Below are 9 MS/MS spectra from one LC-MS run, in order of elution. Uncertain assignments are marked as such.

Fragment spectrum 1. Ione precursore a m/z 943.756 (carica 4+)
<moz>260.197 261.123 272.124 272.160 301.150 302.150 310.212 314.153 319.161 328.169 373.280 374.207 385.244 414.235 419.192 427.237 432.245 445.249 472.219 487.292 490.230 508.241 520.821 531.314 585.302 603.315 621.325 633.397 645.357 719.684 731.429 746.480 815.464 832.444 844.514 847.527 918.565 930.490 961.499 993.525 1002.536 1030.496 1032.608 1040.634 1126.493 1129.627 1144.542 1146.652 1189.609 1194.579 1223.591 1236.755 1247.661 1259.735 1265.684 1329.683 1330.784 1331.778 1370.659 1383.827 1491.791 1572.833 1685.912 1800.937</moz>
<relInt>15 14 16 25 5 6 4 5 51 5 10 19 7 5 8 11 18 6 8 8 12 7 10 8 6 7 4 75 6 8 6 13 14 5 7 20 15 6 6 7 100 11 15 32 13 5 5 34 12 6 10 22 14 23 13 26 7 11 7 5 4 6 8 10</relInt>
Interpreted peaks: {"int. PVI": 310.212, "int. PMV": 328.169, "y10^2": 520.821, "y5": 531.314, "b19^3": 719.684, "y7": 731.429, "y8": 844.514, "b18^2": 1030.496, "y10": 1040.634, "b10": 1126.493, "b20^2": 1144.542, "y12": 1236.755, "y13": 1383.827}
Call: NVQTGHTLC(+57.02)DPKHEVTLEPMVFPVPVISISVTPK at M+2 (0.85)
Modified residues: carbamidomethylation on C9
Elemental formula: C169H273N43O50S2
Protein's organism: Aliivibrio salmonicida

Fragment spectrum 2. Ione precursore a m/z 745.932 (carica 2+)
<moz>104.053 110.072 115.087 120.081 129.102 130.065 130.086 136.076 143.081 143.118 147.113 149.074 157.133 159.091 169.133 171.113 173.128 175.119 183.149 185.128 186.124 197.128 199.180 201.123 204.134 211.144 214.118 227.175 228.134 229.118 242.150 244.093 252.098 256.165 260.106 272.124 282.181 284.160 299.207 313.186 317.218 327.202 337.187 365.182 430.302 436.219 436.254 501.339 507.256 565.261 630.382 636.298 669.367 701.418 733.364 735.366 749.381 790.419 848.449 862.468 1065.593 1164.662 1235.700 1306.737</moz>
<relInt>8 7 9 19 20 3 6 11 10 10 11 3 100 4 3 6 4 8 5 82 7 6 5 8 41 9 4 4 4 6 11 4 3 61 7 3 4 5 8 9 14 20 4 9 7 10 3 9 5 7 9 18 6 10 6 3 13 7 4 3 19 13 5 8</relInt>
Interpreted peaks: {"int. AA-CO": 115.087, "y1-H2O": 129.102, "y1-NH3": 130.086, "int. AA": 143.081, "int. AV-CO": 143.118, "y1": 147.113, "a2": 157.133, "int. AV": 171.113, "int. PI-CO": 183.149, "b2": 185.128, "y2-H2O": 186.124, "int. LI-CO": 199.180, "y2": 204.134, "int. PI": 211.144, "int. LI": 227.175, "int. AAV": 242.150, "int. N(-17.03)GP": 252.098, "b3": 256.165, "int. AEA": 272.124, "int. PIA": 282.181, "y3-H2O": 299.207, "y3": 317.218, "b4": 327.202, "int. N(-17.03)GPI": 365.182, "y4": 430.302, "y5": 501.339, "y6": 630.382, "y7": 701.418, "y11": 1065.593, "y12": 1164.662, "y13": 1235.700, "y14": 1306.737}
Call: AIAAVN(-17.03)GPIAEALIGK (0.70)

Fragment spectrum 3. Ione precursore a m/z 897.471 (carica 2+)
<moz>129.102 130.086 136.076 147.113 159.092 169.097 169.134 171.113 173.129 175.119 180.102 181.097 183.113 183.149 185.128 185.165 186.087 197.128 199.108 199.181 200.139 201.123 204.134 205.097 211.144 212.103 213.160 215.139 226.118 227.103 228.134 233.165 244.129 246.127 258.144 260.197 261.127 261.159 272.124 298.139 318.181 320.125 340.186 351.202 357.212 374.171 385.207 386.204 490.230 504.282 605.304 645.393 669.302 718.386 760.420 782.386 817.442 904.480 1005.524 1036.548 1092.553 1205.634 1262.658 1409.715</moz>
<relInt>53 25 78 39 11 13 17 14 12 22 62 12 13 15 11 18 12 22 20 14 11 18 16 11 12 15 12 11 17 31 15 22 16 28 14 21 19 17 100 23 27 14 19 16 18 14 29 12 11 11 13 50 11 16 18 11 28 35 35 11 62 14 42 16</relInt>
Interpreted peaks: {"y1-H2O": 129.102, "y1-NH3": 130.086, "y1": 147.113, "a3": 244.129, "int. GLS": 258.144, "y2": 260.197, "b3": 272.124, "int. LFG": 318.181, "a4": 357.212, "b4": 385.207, "int. SANI": 386.204, "y6": 645.393, "y7": 760.420, "y8": 817.442, "y9": 904.480, "y10": 1005.524, "y11": 1092.553, "y12": 1205.634, "y13": 1262.658, "y14": 1409.715}
Call: GDVLFGLSTSGN(+0.98)SANILK (0.98)
Modified residues: deamidation on N12
Elemental formula: C78H128N20O28
Protein's organism: Aliivibrio salmonicida

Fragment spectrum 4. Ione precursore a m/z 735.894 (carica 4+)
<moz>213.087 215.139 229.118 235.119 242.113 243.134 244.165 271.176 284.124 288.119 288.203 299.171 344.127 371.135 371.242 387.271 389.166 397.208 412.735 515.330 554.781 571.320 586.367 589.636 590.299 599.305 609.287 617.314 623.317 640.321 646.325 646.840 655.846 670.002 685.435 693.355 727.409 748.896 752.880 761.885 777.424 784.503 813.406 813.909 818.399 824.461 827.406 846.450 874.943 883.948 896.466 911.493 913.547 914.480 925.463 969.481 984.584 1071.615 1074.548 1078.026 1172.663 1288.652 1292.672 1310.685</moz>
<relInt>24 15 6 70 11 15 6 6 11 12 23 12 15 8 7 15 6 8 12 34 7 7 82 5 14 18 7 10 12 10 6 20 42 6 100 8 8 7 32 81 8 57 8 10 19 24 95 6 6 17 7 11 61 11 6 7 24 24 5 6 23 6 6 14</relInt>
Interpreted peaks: {"int. PD": 213.087, "int. IT": 215.139, "int. EV": 229.118, "b2": 235.119, "y2-NH3": 271.176, "int. PDA": 284.124, "int. SAE": 288.119, "y2": 288.203, "int. VAQ": 299.171, "int. PDM": 344.127, "y3": 387.271, "int. TSAE": 389.166, "int. PDAL": 397.208, "y4": 515.330, "b10-H2O^2": 554.781, "y5": 586.367, "b16^3": 589.636, "b11-H2O^2": 590.299, "b11^2": 599.305, "int. PDALPD": 609.287, "b17^3": 623.317, "b6-H2O": 646.325, "b12-H2O^2": 646.840, "b12^2": 655.846, "y6": 685.435, "b14-H2O^2": 752.880, "b14^2": 761.885, "b7": 777.424, "y7": 784.503, "b15-H2O^2": 818.399, "b15^2": 827.406, "b16-H2O^2": 874.943, "b16^2": 883.948, "b8-H2O": 896.466, "y8": 913.547, "b8": 914.480, "b17-H2O^2": 925.463, "b18-NH3^2": 969.481, "y9": 984.584, "y10": 1071.615, "b20^2": 1078.026, "y11": 1172.663, "b12-H2O": 1292.672, "b12": 1310.685}
Call: HPTQLSLHPDALPDMITSAEVVAQVIR at M+2 (0.99)
Modified residues: none
Elemental formula: C129H212N36O40S
Protein's organism: Aliivibrio salmonicida

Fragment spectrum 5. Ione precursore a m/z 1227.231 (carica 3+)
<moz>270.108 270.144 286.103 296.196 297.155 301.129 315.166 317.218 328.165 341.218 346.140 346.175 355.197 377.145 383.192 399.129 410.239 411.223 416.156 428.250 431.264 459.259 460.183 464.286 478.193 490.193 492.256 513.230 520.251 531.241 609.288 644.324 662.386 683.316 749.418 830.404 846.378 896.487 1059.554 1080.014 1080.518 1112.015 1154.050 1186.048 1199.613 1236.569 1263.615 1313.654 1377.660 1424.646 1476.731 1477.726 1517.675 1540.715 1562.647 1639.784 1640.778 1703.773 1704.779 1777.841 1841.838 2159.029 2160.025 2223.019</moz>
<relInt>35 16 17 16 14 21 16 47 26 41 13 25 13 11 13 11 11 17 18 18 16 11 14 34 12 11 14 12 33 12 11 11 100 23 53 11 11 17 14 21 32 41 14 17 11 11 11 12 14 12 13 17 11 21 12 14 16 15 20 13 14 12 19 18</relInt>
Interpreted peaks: {"int. PGD": 270.108, "int. NIS-H2O": 297.155, "int. HY": 301.129, "int. NIS": 315.166, "y3": 317.218, "int. TFP-H2O": 328.165, "b3": 341.218, "int. TFP": 346.175, "int. PGDI": 383.192, "b4-H2O": 410.239, "b4-NH3": 411.223, "b4": 428.250, "int. PTFI": 459.259, "y4": 464.286, "int. SSEW": 490.193, "int. PGDIH": 520.251, "b6": 644.324, "y6": 662.386, "int. PGDIHY": 683.316, "y7": 749.418, "b7": 830.404, "y8": 896.487, "y9": 1059.554, "y19-CH4SO^2": 1080.014, "y19-CH4SO^2+i": 1080.518, "y19^2": 1112.015, "y11-CH4SO": 1199.613, "y11": 1263.615, "y12-CH4SO": 1313.654, "y12": 1377.660, "y25^2": 1517.675, "y13": 1540.715, "y14-CH4SO": 1639.784, "y14-CH4SO+i": 1640.778, "y14": 1703.773, "y14+i": 1704.779, "y19-CH4SO": 2159.029, "y19-CH4SO+i": 2160.025, "y19": 2223.019}
Call: LNISSEWN(+0.98)DFTFPGDIHYYNGM(+15.99)YFSPTFIGK at M+2 (0.80); else LNISSEWNDFTFPGDIHYYNGM(+15.99)YFSPTFIGK at M+3 (0.10)
Either deamidation, or the instrument picked a heavier isotope.
Protein's organism: Aliivibrio salmonicida

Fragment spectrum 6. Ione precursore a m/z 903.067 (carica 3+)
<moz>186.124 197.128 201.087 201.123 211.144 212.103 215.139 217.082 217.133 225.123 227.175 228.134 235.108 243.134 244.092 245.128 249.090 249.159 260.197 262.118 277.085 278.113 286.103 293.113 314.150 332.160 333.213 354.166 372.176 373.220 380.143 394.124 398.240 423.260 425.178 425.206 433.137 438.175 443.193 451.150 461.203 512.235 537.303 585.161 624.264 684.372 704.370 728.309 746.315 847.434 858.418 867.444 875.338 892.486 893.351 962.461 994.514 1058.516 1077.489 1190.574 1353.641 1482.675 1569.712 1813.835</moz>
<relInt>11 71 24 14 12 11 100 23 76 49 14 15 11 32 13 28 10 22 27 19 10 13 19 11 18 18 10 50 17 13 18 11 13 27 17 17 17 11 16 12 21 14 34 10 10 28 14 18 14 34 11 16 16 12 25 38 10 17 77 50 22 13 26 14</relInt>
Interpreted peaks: {"int. EA": 201.087, "a2": 215.139, "int. DT": 217.082, "int. PF-CO": 217.133, "b2-H2O": 225.123, "int. FS": 235.108, "b2": 243.134, "int. PF": 245.128, "int. TM(+15.99)": 249.090, "y2": 260.197, "int. FN": 262.118, "int. NY": 278.113, "int. EY": 293.113, "int. PFS-H2O": 314.150, "int. PFS": 332.160, "b3-H2O": 354.166, "b3": 372.176, "int. SEY": 380.143, "int. DDY": 394.124, "y3": 423.260, "int. YFN": 425.178, "b4-H2O": 425.206, "int. SDTM(+15.99)": 451.150, "int. PFSE": 461.203, "b5-H2O": 512.235, "y4": 537.303, "int. PFSEY": 624.264, "y5": 684.372, "b7-H2O": 728.309, "b7": 746.315, "y6": 847.434, "b8-H2O": 875.338, "b8": 893.351, "y7": 962.461, "y8": 1077.489, "y9": 1190.574, "y10": 1353.641, "y11": 1482.675, "y12": 1569.712, "y14": 1813.835}
Call: EIEASDTM(+15.99)PFSEYLDDYFNYLK at M+1 (0.99)
Modified residues: oxidation on M8
Elemental formula: C123H172N24O43S
Protein's organism: Aliivibrio salmonicida

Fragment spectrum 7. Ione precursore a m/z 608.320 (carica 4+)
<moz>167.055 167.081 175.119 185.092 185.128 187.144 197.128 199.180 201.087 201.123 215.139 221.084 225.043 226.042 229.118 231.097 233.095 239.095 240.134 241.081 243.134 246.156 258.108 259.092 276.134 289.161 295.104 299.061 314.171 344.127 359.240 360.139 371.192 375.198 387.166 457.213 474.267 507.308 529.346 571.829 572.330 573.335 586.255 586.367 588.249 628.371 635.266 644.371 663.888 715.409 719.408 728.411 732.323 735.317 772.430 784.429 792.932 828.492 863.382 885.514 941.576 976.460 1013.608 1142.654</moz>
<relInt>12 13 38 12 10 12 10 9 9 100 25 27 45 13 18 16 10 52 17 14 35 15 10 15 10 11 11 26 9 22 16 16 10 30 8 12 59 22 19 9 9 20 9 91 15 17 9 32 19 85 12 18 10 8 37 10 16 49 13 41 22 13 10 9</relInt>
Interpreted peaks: {"y1": 175.119, "a2": 233.095, "int. EAL": 314.171, "b3-H2O": 344.127, "int. LEQ": 371.192, "y3": 375.198, "b4-H2O": 457.213, "y4": 474.267, "y9^2": 507.308, "y10^2": 571.829, "y10^2+i": 572.330, "y5": 573.335, "b5-H2O": 586.255, "y11^2": 628.371, "y6": 644.371, "y12^2": 663.888, "y13-H2O^2": 719.408, "y13^2": 728.411, "b6": 732.323, "y7": 772.430, "y14^2": 792.932, "y8": 885.514, "y9": 1013.608, "y10": 1142.654}
Call: EMTLEQLEEALEKLQAVVAER at M+1 (0.99)
Modified residues: none
Elemental formula: C104H177N27O37S
Protein's organism: Aliivibrio salmonicida

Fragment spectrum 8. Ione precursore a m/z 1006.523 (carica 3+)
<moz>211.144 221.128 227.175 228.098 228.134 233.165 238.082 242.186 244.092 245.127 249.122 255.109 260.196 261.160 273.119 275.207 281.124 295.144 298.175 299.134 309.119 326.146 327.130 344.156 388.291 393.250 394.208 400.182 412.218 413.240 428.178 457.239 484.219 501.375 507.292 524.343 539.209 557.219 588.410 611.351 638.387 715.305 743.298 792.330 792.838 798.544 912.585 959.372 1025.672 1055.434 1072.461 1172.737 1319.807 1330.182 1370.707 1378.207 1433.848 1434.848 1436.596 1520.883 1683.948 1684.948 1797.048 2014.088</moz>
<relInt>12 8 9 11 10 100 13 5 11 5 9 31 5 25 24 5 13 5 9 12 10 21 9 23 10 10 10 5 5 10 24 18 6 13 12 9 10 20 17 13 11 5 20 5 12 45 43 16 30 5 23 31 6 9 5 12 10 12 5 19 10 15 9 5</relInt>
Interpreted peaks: {"int. PL": 211.144, "int. LL": 227.175, "int. IN": 228.134, "a2": 233.165, "int. LK": 242.186, "int. NE": 244.092, "int. FP": 245.127, "b2": 261.160, "y2": 275.207, "int. PSN-H2O": 281.124, "int. FF": 295.144, "int. PLS": 298.175, "int. PSN": 299.134, "y3": 388.291, "int. NPLS": 412.218, "int. PSNE": 428.178, "y4": 501.375, "int. PLSLL": 524.343, "int. PSNEE": 557.219, "y5": 588.410, "int. PSNEEW": 743.298, "y7": 798.544, "y8": 912.585, "y9": 1025.672, "y10": 1172.737, "y11": 1319.807, "y23^2": 1378.207, "y12": 1433.848, "y12+i": 1434.848, "y13": 1520.883, "y14": 1683.948, "y14+i": 1684.948}
Call: IFPSNEEWSELYSNFFINPLSLLKK at M+2 (0.98)
Modified residues: none
Elemental formula: C144H211N31O40
Protein's organism: Aliivibrio salmonicida

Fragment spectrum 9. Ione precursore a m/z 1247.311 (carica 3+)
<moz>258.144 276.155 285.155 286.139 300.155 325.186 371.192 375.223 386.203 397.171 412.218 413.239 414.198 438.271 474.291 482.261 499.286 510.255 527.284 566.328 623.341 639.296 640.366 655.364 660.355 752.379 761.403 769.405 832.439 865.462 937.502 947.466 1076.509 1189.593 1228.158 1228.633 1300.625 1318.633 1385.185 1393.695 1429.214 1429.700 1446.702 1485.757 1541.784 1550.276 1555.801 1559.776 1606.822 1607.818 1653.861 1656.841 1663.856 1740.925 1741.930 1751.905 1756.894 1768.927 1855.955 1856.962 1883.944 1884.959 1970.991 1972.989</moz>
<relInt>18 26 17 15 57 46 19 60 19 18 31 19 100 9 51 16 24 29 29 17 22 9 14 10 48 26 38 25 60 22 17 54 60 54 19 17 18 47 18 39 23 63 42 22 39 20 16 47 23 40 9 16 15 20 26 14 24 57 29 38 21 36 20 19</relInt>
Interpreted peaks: {"y2-H2O": 258.144, "y2": 276.155, "b3": 285.155, "int. GEV": 286.139, "int. IGE": 300.155, "int. PNL": 325.186, "int. LQE": 371.192, "y3": 375.223, "a4": 386.203, "b4-NH3": 397.171, "int. ISPN": 412.218, "int. IGEI": 413.239, "b4": 414.198, "int. PNLL": 438.271, "y4": 474.291, "a5": 499.286, "b5-NH3": 510.255, "b5": 527.284, "int. PNLLQ": 566.328, "b6-NH3": 623.341, "b6": 640.366, "y6": 660.355, "b7-NH3": 752.379, "y7": 761.403, "b7": 769.405, "y8": 832.439, "b8-NH3": 865.462, "y9": 947.466, "y10": 1076.509, "y11": 1189.593, "y12-H2O": 1300.625, "y12": 1318.633, "y25-NH3^2": 1385.185, "y25^2": 1393.695, "y26^2": 1429.214, "y13": 1446.702, "y27^2": 1485.757, "y28^2": 1550.276, "y14": 1559.776, "y29^2": 1606.822, "a16": 1740.925, "a16+i": 1741.930, "b16-NH3": 1751.905, "b16": 1768.927, "b17": 1855.955, "b17+i": 1856.962, "y17": 1883.944, "y17+i": 1884.959, "y18": 1970.991}
Call: NIGEILELAGC(+57.02)DRLTISPNLLQELEDATGEVVEK at M+1 (0.99)
Modified residues: carbamidomethylation on C11
Elemental formula: C160H268N42O58S
Protein's organism: Aliivibrio salmonicida

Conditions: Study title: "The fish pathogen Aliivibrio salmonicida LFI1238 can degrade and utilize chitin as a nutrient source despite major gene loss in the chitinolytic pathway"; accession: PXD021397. Material from Aliivibrio salmonicida LFI1238 was analysed. Experimental condition: strain: LFI1238; medium: minimal medium with 1% beta-chitin as sole carbon source; time: mid-exponential phase. The sample was digested using trypsin. Acquisition: HCD on Q Exactive.